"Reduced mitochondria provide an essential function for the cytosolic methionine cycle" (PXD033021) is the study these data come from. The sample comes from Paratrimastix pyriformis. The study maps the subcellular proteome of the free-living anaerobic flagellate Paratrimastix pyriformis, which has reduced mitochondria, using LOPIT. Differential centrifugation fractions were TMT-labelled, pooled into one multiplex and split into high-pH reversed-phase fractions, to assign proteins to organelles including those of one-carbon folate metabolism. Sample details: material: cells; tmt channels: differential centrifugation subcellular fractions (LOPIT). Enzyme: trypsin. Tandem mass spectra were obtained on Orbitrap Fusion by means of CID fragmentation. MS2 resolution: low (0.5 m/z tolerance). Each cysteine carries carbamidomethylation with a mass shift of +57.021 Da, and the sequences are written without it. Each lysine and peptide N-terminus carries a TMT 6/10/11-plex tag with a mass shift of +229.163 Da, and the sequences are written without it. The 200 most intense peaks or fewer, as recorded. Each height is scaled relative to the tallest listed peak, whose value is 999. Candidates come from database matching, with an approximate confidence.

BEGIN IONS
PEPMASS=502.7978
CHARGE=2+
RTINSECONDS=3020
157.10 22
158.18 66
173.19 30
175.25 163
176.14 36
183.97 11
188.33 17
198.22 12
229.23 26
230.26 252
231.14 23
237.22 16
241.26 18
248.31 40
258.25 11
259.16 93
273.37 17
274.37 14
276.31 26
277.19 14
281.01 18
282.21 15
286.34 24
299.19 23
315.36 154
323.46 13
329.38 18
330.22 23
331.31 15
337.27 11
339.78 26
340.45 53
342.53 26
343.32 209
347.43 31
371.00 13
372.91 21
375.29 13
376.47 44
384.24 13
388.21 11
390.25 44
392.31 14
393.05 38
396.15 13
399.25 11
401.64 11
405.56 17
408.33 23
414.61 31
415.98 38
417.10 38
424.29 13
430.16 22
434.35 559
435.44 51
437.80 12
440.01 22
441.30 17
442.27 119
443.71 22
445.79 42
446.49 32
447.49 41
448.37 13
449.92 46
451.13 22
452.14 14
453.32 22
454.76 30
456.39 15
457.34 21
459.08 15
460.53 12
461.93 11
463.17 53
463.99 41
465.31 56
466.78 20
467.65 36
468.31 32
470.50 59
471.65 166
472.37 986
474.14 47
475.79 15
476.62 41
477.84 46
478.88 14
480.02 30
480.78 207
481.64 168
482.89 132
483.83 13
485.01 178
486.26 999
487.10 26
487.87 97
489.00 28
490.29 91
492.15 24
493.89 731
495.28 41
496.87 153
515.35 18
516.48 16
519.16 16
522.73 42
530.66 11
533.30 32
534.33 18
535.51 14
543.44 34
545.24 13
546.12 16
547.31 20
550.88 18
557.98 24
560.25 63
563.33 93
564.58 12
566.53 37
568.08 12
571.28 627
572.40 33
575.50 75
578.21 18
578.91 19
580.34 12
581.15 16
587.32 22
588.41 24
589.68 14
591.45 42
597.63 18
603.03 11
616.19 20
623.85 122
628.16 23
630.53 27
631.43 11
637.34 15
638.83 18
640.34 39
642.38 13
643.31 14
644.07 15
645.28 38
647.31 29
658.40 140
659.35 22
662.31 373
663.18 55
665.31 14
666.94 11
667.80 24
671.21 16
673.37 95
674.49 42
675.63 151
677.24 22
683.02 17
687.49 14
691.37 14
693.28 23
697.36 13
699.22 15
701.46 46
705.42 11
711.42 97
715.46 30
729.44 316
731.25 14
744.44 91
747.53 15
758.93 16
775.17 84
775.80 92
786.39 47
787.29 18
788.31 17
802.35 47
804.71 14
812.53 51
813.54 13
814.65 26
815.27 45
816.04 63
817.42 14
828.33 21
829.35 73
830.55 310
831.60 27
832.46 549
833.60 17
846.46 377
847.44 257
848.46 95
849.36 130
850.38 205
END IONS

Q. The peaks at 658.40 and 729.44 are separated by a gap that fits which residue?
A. The interval measures 71.04 and matches alanine (A), residue mass 71.04.

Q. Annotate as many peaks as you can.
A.
ion	m/z
y1	175.25
y2-17	259.16
y2	276.31
a1	315.36
b1	343.32
y4	434.35
y4 isotope	435.44
b2	442.27
parent-18(2+)	493.89
a3	543.44
y5	563.33
b3	571.28
b3 isotope	572.40
b4	658.40
b4 isotope	659.35
y6	662.31
y6 isotope	663.18
b5-18	711.42
b5	729.44
b6-18	812.53
b6-18 isotope	813.54
b6	830.55
b6 isotope	831.60

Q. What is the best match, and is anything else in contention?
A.
1. IVESATR | 0.90

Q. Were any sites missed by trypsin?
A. Zero.

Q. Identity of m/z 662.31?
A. The ion observed at m/z 662.31 is y6. It represents the last 6 residues (VESATR), charge 1+.